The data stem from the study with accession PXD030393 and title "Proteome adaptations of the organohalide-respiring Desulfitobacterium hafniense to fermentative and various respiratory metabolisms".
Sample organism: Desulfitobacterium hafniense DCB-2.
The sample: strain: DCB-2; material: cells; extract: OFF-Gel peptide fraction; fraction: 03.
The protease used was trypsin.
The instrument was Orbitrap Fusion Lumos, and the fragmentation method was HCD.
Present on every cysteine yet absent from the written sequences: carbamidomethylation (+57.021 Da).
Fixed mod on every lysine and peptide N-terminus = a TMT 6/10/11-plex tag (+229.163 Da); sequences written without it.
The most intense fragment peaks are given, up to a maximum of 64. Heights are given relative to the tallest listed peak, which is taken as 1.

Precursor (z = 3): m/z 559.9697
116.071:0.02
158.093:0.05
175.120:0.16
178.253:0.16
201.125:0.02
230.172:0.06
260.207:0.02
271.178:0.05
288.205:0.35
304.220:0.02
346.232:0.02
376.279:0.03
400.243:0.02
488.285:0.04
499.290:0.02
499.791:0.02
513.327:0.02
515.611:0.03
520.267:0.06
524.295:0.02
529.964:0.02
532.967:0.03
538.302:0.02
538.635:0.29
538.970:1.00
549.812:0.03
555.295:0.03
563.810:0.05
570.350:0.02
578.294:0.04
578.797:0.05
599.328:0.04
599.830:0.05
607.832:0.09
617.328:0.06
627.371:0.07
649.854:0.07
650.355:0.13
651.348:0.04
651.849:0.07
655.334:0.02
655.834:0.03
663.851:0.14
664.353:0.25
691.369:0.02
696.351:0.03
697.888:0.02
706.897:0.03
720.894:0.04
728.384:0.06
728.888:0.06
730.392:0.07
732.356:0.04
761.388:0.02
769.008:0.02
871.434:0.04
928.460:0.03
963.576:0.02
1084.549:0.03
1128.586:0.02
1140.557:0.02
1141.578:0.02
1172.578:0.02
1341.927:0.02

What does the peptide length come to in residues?
Residues: 13.

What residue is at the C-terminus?
Residue: arginine (R).

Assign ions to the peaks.
175.12 is y1 +R, 288.21 is y2 +I, 488.29 is y4 +AE, 617.33 is y5 +E, 732.36 is y6 +D, 607.83 is y11 2+, 651.35 is y12 2+ +S, 691.37 is b5, 158.09 is y1-NH3, 271.18 is y2-NH3, 871.43 is y7-NH3, 1084.55 is y10-NH3, 400.24 is b2-CH4SO, 513.33 is b3-CH4SO, 570.35 is b4-CH4SO, 627.37 is b5-CH4SO, 538.64 is prec-CH4SO 3+, 230.17 is whole tag

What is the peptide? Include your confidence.
M[Oxidation]SLGGVRDEAEIR, 0.99

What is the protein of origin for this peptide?
Lon protease (lon, B8FVH1), residues 377 to 389.